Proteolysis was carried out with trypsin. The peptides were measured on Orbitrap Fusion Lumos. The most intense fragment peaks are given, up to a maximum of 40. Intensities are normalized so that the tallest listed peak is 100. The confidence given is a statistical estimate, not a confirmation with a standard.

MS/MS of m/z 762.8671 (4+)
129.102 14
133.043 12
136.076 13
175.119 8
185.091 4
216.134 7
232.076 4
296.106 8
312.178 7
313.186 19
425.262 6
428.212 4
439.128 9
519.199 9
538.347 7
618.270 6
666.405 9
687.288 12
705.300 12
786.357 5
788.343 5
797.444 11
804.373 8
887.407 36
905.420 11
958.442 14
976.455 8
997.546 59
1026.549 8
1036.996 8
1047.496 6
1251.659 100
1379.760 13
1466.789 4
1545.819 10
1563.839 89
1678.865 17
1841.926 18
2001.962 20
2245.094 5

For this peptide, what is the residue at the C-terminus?
That is arginine (R).

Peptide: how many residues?
26 residues long.

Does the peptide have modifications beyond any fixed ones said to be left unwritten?
Yes, the following: carbamidomethylation on C3 and carbamidomethylation on C11.

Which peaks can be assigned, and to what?
175.119 = y1 | 312.178 = y2 | 425.262 = y3 | 538.347 = y4 | 666.405 = y5 | 797.444 = y6 | 1026.549 = y8 | 1251.659 = y10 | 1379.760 = y11 | 1466.789 = y12 | 1563.839 = y13 | 1678.865 = y14 | 1841.926 = y15 | 2001.962 = y16 | 1036.996 = y17²⁺ | 2245.094 = y19 | 618.270 = b5 | 705.300 = b6 | 804.373 = b7 | 905.420 = b8 | 976.455 = b9 | 1047.496 = b10 | 1545.819 = y13-H2O | 687.288 = b6-H2O | 786.357 = b7-H2O | 887.407 = b8-H2O | 958.442 = b9-H2O | 185.091 = internal PS | 216.134 = internal SK | 232.076 = internal AC[Carbamidomethyl] | 313.186 = internal PSK | 428.212 = internal DPSK | 439.128 = internal C[Carbamidomethyl]YD | 519.199 = internal PC[Carbamidomethyl]NF | 133.043 = immonium C(cam) | 136.076 = immonium Y

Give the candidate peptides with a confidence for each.
* VPC[Carbamidomethyl]NFSVTAAC[Carbamidomethyl]YDPSKPQTQMQLIHR, probability 95%